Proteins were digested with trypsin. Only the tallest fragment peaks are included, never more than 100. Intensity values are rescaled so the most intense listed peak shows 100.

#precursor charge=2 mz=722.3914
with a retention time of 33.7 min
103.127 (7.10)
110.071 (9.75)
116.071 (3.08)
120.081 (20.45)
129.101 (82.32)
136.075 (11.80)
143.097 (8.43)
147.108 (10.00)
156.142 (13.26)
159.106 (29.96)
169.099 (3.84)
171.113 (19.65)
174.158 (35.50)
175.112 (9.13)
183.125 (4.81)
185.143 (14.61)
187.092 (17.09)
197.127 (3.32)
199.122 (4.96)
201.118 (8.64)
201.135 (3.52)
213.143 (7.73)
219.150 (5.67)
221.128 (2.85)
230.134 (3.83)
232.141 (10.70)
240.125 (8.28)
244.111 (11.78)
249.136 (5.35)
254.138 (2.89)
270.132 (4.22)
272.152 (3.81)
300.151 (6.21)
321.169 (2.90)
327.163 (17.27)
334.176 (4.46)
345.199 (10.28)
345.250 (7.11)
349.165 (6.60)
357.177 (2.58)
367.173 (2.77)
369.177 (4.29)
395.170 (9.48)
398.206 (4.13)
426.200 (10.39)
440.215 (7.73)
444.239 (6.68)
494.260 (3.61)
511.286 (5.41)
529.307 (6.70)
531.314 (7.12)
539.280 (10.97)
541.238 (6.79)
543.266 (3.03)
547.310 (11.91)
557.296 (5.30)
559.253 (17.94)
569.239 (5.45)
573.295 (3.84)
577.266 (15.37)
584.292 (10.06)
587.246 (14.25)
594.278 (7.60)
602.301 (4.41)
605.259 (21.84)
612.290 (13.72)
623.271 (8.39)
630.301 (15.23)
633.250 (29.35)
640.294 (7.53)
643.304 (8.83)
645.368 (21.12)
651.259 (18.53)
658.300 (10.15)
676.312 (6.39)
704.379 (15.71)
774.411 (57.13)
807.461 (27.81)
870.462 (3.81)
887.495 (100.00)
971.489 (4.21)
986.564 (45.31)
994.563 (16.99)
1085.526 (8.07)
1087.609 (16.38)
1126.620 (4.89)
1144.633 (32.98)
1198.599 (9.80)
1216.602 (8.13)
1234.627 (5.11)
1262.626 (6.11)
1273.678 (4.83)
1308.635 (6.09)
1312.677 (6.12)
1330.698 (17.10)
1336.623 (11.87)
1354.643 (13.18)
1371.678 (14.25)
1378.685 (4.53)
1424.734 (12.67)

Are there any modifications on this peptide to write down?
None.

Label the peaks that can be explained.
{"232.14": "y2", "645.37": "y6", "774.41": "y7", "887.50": "y8", "986.56": "y9", "1087.61": "y10", "1144.63": "y11", "1273.68": "y12", "1330.70": "y13", "171.11": "b2", "357.18": "b4", "557.30": "b6", "870.46": "y8-NH3", "1126.62": "y11-H2O", "1312.68": "y13-H2O", "440.22": "b5-H2O", "539.28": "b6-H2O"}

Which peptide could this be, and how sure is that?
IGEGTVIENSVIGR (confidence 99%)

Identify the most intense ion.
At m/z 887.495: y8, corresponding to the last 8 residues (IENSVIGR), charge 1+.

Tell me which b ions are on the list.
b2, b4 and b6.

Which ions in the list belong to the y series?
y2, y6, y7, y8, y9, y10, y11, y12 and y13.

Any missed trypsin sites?
Missed sites: 0.